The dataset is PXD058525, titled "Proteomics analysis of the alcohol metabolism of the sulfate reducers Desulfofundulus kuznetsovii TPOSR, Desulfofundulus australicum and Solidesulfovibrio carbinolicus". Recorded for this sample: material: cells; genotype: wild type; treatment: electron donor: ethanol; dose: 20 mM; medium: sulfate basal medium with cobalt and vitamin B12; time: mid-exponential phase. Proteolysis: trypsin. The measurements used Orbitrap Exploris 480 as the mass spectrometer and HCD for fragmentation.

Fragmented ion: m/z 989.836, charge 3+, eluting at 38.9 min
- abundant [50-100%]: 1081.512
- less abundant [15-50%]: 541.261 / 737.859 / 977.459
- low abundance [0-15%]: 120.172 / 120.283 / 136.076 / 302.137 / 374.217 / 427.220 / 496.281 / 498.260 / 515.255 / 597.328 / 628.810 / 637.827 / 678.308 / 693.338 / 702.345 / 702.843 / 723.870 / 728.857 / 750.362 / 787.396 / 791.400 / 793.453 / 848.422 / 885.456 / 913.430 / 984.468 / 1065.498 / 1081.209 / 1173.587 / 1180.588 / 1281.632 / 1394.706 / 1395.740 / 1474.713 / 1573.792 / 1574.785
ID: KDAEAYLGEPVTEAVITVPAYFNDAQR (firm)
Elemental formula: C133H203N33O44 | Calculated monoisotopic mass: 2966.4662 Da | Intensity explained: 91% | Backbone bonds with an ion: 17 of 26 | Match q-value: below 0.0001 | From protein: Chaperone protein DnaK (dnaK, A0A4P6HJ80) | Protein positions: 123-149 | Residues the ladder does not order: K1-A5, P10-V11, F22-D24, A25-R27
Marked peaks:
374.217  y3
750.362  y6
913.430  y7
984.468  y8
1081.512  y9
541.261  y9++
1180.588  y10
1281.632  y11
1394.706  y12
515.255  b5
678.308  b6
791.400  b7
848.422  b8
977.459  b9
1173.587  b11
637.827  b12++
702.345  b13++
1474.713  b14
737.859  b14++
1573.792  b15
787.396  b15++
628.810  b12-H2O++
693.338  b13-H2O++
728.857  b14-H2O++
885.456  b17-H2O++
302.137  int TEA
427.220  int EPVT
498.260  int PVTEA
597.328  int PVTEAV
136.076  imm Y
702.843  b13++ iso1
1574.785  b15 iso1